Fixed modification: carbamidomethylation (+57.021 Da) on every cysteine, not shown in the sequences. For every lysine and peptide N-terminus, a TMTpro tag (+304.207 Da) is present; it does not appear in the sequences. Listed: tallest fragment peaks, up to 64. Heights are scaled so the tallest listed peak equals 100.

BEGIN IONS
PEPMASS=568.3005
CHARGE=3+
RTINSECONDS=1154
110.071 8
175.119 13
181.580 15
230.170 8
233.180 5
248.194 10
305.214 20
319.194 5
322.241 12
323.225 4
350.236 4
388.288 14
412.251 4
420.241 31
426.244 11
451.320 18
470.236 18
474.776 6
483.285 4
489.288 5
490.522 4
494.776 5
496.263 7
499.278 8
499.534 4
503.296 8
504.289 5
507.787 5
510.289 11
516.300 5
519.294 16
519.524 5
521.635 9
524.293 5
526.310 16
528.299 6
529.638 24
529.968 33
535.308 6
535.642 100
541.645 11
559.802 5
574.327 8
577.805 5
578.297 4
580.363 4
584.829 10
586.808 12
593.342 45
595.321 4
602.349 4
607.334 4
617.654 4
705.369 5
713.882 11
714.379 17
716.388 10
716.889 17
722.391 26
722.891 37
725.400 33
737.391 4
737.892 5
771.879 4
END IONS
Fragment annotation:
- immonium H, 110.071
- cleaved tag, 305.214
- y4++, 412.251
- b1, 420.241
- y1, 451.320
- parent-H3PO4+++, 535.642
- b7-H3PO4++, 577.805
- y2, 580.363
- y7-H3PO4++, 593.342
Candidate sequences:
#1 DHS(ph)RSREK	0.80
#2 DHSRS(ph)REK	0.15
Too few site-determining ions to place the modification firmly.
Protein: Cleavage and polyadenylation specificity factor subunit 6 (Cpsf6, Q6NVF9)
Position in protein: 498-505
Organism: Mus musculus
Measured neutral mass: 1701.880 Da

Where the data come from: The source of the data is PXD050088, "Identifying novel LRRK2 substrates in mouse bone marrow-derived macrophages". Sample source (organism): Mus musculus. The sample: material: bone marrow-derived macrophages. Proteins were subjected to digestion with trypsin. The measurements used Orbitrap Eclipse as the mass spectrometer and HCD for fragmentation.